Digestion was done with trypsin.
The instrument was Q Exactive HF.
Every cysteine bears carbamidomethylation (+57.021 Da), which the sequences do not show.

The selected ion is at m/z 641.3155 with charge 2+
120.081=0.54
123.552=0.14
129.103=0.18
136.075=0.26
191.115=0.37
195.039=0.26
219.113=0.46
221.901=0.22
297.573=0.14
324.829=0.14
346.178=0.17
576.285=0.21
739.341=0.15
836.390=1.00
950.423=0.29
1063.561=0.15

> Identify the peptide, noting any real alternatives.
- FAINPYTENGR [very strong, 99%]

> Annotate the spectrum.
- immonium F, 120.081
- immonium Y, 136.075
- a2, 191.115
- b2, 219.113
- y3, 346.178
- y6, 739.341
- y7, 836.390
- y8, 950.423

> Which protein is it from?
ATP-dependent helicase/deoxyribonuclease subunit B (rexB, Q04KF9, Streptococcus pneumoniae), residues 1024 to 1034.